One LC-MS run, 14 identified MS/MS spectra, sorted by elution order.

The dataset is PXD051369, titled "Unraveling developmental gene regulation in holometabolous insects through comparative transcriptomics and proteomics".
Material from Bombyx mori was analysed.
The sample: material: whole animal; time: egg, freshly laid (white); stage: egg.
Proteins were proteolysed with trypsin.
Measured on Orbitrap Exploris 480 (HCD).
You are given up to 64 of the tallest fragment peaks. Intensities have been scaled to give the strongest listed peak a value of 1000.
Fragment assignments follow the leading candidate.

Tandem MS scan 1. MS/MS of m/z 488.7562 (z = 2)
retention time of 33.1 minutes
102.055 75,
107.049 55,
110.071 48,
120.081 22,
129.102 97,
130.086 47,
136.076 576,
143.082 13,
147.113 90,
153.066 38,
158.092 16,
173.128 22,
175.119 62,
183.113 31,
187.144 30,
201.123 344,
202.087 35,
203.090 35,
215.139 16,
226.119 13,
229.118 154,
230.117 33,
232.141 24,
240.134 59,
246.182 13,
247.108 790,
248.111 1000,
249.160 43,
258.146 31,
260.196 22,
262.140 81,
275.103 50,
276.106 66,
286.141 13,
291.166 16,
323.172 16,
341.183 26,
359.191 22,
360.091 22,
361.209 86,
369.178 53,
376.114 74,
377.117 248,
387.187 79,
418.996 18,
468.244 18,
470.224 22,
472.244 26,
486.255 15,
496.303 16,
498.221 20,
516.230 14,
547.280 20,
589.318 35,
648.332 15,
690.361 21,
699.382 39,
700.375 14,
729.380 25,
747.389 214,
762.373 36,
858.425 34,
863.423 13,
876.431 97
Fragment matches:
175.119 → y1
232.141 → y2
547.280 → y5
648.332 → y6
762.373 → y7
863.423 → y8
215.139 → b2
158.092 → y1-NH3
187.144 → a2
Call: LTNTSIDGR - 0.90
PTMs: none; Molecular formula: C39H69N13O16; Bond coverage: 6 of 8; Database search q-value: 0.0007
Probably mixed in: VEGTVEVDK, charge 2, m/z 488.25; its peaks: y1 147.113, b2 229.118, y2 262.140, b3 286.141, y3 361.209, b4 387.187, b5 486.255, y5 589.318, y7 747.389, y8 876.431

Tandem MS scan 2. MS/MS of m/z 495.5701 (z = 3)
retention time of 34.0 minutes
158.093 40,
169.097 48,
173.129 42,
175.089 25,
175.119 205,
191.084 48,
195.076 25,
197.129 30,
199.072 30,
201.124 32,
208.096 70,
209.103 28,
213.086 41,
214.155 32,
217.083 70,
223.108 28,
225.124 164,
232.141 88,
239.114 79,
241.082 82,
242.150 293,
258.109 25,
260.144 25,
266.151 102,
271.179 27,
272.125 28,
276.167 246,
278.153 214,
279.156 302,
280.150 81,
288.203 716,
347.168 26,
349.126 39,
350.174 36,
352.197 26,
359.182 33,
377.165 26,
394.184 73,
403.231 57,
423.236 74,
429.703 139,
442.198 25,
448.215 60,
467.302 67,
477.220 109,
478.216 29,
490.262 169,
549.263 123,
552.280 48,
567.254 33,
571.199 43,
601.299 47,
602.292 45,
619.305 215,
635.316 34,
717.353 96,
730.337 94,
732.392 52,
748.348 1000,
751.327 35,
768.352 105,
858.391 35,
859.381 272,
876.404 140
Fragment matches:
175.119 → y1
276.167 → y2
448.215 → y4
549.263 → y5
717.353 → y7
359.182 → y7(2+)
567.254 → y11(2+)
239.114 → b2
352.197 → b3
423.236 → b4
552.280 → b5
768.352 → b7
158.093 → y1-NH3
602.292 → y6-H2O
350.174 → y7-H2O(2+)
635.316 → b6-H2O
Call: HTLAETDPATGDTR - 0.99
PTMs: none; Molecular formula: C60H97N19O25; Bond coverage: 9 of 13; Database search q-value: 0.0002

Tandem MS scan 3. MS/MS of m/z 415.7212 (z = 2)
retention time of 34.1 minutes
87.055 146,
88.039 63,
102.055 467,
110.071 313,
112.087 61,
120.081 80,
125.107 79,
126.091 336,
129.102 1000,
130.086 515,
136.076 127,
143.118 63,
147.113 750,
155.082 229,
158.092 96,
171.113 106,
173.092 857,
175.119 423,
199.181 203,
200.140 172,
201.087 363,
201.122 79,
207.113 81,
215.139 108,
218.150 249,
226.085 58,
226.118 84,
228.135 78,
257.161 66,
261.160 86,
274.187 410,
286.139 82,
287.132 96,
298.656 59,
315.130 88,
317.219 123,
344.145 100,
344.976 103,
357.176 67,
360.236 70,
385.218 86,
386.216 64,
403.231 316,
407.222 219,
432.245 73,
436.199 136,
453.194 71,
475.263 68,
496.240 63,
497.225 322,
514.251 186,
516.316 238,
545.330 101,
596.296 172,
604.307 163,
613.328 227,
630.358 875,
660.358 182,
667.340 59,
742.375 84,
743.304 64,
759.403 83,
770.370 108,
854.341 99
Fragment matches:
175.119 → y1
274.187 → y2
403.231 → y3
516.316 → y4
630.358 → y5
759.403 → y6
201.087 → b2
315.130 → b3
158.092 → y1-NH3
257.161 → y2-NH3
385.218 → y3-H2O
613.328 → y5-NH3
742.375 → y6-NH3
173.092 → a2
287.132 → a3
357.176 → internal ENI
87.055 → immonium N
102.055 → immonium E
112.087 → immonium R-NH3
Call: AENIEVR - 0.99
PTMs: none; Molecular formula: C34H59N11O13; Bond coverage: 6 of 6; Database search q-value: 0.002

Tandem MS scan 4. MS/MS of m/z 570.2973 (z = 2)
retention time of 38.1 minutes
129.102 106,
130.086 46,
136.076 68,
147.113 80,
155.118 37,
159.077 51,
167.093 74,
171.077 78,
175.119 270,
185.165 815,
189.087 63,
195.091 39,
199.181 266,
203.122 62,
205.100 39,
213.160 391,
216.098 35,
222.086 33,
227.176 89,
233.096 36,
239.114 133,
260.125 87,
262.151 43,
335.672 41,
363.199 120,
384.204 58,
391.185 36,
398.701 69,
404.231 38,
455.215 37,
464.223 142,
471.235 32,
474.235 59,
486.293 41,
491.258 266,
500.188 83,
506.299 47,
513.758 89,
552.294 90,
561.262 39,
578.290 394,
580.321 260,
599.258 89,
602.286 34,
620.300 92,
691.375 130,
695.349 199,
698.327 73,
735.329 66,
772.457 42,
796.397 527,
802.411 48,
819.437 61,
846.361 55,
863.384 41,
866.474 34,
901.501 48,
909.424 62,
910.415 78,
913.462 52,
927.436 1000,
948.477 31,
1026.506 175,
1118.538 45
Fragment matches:
175.119 → y1
580.321 → y4
695.349 → y5
796.397 → y6
398.701 → y6(2+)
927.436 → y7
464.223 → y7(2+)
1026.506 → y8
513.758 → y8(2+)
213.160 → b2
909.424 → y7-H2O
910.415 → y7-NH3
455.215 → y7-H2O(2+)
474.235 → b8-H2O(2+)
185.165 → a2
205.100 → internal MT-CO
233.096 → internal MT
136.076 → immonium Y
Call: IVMTDYNKR - 0.99
PTMs: none; Molecular formula: C49H82N14O15S; Bond coverage: 6 of 8; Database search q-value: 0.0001

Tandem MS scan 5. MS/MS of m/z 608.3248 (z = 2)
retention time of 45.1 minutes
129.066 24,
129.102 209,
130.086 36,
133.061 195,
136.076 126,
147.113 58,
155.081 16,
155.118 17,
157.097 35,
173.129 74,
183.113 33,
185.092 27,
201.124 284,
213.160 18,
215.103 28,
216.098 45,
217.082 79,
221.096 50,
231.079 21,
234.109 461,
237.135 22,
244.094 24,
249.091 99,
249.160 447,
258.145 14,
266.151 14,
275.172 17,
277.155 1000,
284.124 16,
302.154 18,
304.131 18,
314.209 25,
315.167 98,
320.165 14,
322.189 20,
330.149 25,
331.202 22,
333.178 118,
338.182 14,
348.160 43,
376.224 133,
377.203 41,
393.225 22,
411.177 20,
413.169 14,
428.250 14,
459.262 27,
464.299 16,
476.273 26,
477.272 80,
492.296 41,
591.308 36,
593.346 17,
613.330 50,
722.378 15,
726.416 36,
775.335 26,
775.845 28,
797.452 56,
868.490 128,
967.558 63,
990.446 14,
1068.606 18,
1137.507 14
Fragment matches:
147.113 → y1
377.203 → y3
476.273 → y4
613.330 → y5
726.416 → y6
797.452 → y7
868.490 → y8
967.558 → y9
1068.606 → y10
249.091 → b2
348.160 → b3
129.102 → y1-H2O
130.086 → y1-NH3
258.145 → y2-H2O
185.092 → b2-CH4SO
231.079 → b2-H2O
330.149 → b3-H2O
221.096 → a2
320.165 → a3
Call: M(ox)TVAALHVTEK - 0.99
PTMs: oxidation on M1; Molecular formula: C52H90N14O17S; Bond coverage: 9 of 10; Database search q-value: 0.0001

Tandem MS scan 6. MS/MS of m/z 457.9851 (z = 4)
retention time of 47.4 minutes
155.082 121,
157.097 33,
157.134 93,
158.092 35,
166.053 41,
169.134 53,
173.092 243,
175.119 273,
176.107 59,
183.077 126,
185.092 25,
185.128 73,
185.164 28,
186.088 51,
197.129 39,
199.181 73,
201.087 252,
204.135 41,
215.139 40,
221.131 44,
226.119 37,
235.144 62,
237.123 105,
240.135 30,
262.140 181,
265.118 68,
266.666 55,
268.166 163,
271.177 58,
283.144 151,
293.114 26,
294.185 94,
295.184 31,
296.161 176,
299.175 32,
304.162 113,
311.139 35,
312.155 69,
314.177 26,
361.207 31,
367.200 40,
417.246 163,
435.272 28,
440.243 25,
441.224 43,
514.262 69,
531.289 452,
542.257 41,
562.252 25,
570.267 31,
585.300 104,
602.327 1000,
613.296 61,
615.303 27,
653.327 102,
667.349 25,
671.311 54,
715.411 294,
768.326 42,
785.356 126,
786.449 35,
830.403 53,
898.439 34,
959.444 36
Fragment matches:
175.119 → y1
304.162 → y2
441.224 → y3
570.267 → y4
671.311 → y5
785.356 → y6
898.439 → y7
158.092 → y1-NH3
768.326 → y6-NH3
199.181 → a2
Call: IIEKGDQFINTEHER - 0.90
PTMs: none; Molecular formula: C79H125N23O27; Bond coverage: 7 of 14; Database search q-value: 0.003

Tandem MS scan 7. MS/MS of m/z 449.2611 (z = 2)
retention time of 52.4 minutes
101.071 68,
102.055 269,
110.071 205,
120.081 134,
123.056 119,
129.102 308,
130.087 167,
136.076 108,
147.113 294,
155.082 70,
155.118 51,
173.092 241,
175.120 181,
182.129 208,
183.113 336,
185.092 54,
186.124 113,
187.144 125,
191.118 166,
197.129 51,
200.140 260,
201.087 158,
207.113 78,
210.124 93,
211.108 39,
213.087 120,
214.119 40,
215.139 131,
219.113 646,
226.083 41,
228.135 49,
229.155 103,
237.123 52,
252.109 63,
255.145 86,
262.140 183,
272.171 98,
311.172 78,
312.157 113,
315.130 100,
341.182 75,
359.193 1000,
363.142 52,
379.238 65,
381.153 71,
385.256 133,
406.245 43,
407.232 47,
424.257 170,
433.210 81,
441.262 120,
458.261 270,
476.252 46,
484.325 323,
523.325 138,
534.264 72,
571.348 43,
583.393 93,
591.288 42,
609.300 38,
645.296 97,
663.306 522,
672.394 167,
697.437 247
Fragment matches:
175.120 → y1
272.171 → y2
385.256 → y3
484.325 → y4
583.393 → y5
697.437 → y6
201.087 → b2
315.130 → b3
255.145 → y2-NH3
173.092 → a2
102.055 → immonium E
Call: AENVVLPR - 0.99
PTMs: none; Molecular formula: C39H68N12O12; Bond coverage: 6 of 7; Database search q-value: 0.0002

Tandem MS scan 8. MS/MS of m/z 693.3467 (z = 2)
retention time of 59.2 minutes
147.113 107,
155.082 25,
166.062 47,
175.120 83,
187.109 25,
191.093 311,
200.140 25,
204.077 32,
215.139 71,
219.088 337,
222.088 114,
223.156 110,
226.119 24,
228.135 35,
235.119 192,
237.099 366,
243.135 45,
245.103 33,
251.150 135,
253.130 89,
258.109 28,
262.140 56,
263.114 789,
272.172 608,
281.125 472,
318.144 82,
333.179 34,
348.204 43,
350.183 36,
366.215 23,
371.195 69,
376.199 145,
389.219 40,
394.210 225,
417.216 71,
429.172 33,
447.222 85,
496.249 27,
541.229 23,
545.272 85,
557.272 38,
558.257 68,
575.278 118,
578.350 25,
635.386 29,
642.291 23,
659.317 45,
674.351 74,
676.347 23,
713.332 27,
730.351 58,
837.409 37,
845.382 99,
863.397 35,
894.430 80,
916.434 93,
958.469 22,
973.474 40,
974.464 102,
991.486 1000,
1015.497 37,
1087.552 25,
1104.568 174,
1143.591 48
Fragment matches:
175.120 → y1
272.172 → y2
916.434 → y8
1015.497 → y9
243.135 → b2
371.195 → b3
215.139 → a2
Call: LEQVNC(cam)ALADPR - 0.90
PTMs: carbamidomethylation on C6; Molecular formula: C57H96N18O20S; Bond coverage: 5 of 11; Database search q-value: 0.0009

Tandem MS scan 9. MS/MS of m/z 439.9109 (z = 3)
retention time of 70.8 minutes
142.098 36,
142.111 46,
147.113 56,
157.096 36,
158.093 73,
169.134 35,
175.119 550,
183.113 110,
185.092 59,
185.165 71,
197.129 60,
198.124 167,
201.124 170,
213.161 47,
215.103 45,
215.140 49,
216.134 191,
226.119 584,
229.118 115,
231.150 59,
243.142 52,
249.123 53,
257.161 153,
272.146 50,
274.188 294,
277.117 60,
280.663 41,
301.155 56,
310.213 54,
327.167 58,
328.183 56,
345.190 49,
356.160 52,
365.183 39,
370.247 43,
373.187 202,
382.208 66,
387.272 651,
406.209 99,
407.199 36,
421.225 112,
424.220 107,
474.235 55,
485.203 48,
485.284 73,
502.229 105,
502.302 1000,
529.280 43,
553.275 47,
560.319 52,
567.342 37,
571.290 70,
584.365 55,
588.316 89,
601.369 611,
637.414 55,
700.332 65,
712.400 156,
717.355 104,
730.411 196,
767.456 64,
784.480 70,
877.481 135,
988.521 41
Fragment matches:
175.119 → y1
274.188 → y2
387.272 → y3
502.302 → y4
601.369 → y5
730.411 → y6
877.481 → y7
216.134 → b2
157.096 → b3(2+)
588.316 → b5
717.355 → b6
158.093 → y1-NH3
257.161 → y2-NH3
370.247 → y3-NH3
243.142 → y4-NH3(2+)
712.400 → y6-H2O
988.521 → y8-NH3
198.124 → b2-H2O
424.220 → b4-NH3
571.290 → b5-NH3
700.332 → b6-NH3
560.319 → a5
185.165 → internal LV-CO
201.124 → internal EV-CO
213.161 → internal LV
215.103 → internal VD
226.119 → internal PQ
229.118 → internal EV
249.123 → internal FE-CO
277.117 → internal FE
373.187 → internal PQF
502.229 → internal PQFE
Call: SKPQFEVDLVR - 0.99
PTMs: none; Molecular formula: C59H96N16O18; Bond coverage: 9 of 10; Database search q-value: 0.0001

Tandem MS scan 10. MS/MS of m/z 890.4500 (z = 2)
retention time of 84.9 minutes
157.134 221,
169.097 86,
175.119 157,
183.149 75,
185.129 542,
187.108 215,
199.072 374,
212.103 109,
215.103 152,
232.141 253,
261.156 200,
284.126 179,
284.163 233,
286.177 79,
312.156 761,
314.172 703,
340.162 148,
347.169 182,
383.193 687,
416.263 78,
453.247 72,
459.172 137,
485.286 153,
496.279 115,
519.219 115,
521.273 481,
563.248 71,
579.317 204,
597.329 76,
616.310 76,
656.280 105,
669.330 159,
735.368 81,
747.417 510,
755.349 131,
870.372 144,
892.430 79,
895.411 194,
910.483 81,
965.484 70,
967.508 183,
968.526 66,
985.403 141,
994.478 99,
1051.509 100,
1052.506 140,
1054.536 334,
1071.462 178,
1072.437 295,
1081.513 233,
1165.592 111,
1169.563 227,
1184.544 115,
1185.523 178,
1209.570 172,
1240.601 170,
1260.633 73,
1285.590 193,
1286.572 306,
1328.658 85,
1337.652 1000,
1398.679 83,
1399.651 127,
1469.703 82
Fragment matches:
261.156 → y2
521.273 → y4
1051.509 → y10
453.247 → b4
616.310 → b5
183.149 → a2
Call: LPNQYLSGSALDPYNK - 0.90
PTMs: none; Molecular formula: C80H122N20O26; Bond coverage: 5 of 15; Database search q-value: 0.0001

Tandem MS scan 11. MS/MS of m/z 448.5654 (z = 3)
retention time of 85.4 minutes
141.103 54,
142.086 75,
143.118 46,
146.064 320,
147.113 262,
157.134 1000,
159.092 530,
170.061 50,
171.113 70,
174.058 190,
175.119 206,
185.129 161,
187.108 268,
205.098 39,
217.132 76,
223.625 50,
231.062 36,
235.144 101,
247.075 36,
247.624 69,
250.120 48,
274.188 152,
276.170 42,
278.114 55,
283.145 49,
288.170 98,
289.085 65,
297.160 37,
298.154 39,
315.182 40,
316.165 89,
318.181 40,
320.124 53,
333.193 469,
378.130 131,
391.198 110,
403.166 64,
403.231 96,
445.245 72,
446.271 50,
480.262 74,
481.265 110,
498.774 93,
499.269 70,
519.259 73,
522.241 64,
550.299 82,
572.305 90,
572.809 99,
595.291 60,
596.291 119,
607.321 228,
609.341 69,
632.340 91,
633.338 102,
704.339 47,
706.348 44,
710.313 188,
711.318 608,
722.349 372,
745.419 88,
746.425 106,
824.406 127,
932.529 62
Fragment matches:
147.113 → y1
333.193 → y2
609.341 → y4
276.170 → b2
391.198 → b3
522.241 → b4
315.182 → y2-H2O
316.165 → y2-NH3
159.092 → immonium W
Call: FKDMVNYIWK - 0.99
PTMs: none; Molecular formula: C65H94N14O15S; Bond coverage: 6 of 9; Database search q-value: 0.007

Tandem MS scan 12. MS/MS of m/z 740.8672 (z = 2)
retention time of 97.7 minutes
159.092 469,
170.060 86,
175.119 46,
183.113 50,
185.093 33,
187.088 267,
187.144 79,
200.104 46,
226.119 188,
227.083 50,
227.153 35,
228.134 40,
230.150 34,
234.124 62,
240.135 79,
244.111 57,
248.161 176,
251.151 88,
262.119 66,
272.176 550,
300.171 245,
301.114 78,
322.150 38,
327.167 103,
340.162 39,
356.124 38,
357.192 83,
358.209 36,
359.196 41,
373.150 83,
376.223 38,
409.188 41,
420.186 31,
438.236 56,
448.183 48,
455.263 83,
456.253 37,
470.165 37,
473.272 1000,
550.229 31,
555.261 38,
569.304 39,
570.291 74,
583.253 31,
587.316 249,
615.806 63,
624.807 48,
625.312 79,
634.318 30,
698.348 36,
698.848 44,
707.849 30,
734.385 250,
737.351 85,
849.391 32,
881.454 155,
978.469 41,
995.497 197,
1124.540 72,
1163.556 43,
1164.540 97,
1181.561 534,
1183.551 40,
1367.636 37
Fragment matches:
248.161 → y2
376.223 → y3
473.272 → y4
587.316 → y5
734.385 → y6
881.454 → y7
995.497 → y8
1124.540 → y9
1181.561 → y10
1367.636 → y11
300.171 → b2
357.192 → b3
230.150 → y2-H2O
358.209 → y3-H2O
359.196 → y3-NH3
455.263 → y4-H2O
569.304 → y5-H2O
570.291 → y5-NH3
978.469 → y8-NH3
1163.556 → y10-H2O
1164.540 → y10-NH3
583.253 → b5-NH3
272.176 → a2
226.119 → internal PQ
234.124 → internal NF-CO
262.119 → internal NF
301.114 → internal GEN
327.167 → internal PQT
340.162 → internal NPQ
373.150 → internal WGE
409.188 → internal NFF
448.183 → internal GENF
159.092 → immonium W
Call: LWGENFFNPQTK - 0.99
PTMs: none; Molecular formula: C70H97N17O19; Bond coverage: 10 of 11; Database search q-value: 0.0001

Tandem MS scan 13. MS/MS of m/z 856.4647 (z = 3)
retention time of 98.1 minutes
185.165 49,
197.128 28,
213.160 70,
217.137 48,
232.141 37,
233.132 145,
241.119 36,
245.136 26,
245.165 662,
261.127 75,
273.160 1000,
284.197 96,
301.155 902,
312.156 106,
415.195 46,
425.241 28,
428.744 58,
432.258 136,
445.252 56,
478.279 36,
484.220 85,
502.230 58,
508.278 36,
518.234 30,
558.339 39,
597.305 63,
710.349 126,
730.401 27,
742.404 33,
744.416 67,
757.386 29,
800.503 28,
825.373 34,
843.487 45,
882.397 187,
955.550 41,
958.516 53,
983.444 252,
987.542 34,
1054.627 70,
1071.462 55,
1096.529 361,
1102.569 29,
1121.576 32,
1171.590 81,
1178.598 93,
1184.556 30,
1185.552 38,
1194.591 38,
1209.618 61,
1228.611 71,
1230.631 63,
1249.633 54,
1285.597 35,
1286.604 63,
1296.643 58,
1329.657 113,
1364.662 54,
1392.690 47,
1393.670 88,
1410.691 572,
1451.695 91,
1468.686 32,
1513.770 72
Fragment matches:
800.503 → y7
1230.631 → y11
1513.770 → y13
757.386 → y13(2+)
284.197 → b3
428.744 → b8(2+)
955.550 → b9
478.279 → b9(2+)
1054.627 → b10
Call: IGLIHGHQVVPWGDEESLALIQR - 0.90
PTMs: none; Molecular formula: C116H183N33O33; Bond coverage: 6 of 22; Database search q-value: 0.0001

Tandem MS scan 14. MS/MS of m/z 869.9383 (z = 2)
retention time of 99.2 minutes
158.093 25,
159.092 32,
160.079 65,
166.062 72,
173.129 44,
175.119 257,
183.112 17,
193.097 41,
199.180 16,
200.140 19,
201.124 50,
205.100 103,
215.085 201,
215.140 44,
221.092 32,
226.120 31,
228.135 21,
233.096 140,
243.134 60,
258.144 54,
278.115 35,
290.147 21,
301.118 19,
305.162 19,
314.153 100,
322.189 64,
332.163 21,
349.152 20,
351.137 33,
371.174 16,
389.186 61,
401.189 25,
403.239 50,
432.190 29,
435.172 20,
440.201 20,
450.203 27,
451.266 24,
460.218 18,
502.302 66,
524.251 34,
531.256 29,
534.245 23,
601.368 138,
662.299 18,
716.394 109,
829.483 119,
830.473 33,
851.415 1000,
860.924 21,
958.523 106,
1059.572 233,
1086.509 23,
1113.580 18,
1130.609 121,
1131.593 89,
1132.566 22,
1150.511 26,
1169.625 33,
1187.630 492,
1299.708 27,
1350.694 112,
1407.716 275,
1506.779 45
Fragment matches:
175.119 → y1
290.147 → y2
502.302 → y4
601.368 → y5
716.394 → y6
829.483 → y7
958.523 → y8
1059.572 → y9
1130.609 → y10
1187.630 → y11
1350.694 → y12
1407.716 → y13
1506.779 → y14
233.096 → b2
332.163 → b3
389.186 → b4
158.093 → y1-NH3
1113.580 → y10-NH3
1169.625 → y11-H2O
215.085 → b2-H2O
314.153 → b3-H2O
371.174 → b4-H2O
534.245 → b5-H2O
662.299 → b7-H2O
205.100 → a2
173.129 → internal TV-CO
183.112 → internal TV-H2O
193.097 → internal GY-CO
201.124 → internal TV
215.140 → internal EI-CO
221.092 → internal GY
243.134 → internal EI
258.144 → internal TVG
278.115 → internal GYG
349.152 → internal GYGA
Call: MTVGYGATEIDVVIDR - 0.99
PTMs: none; Molecular formula: C75H123N19O26S; Bond coverage: 13 of 15; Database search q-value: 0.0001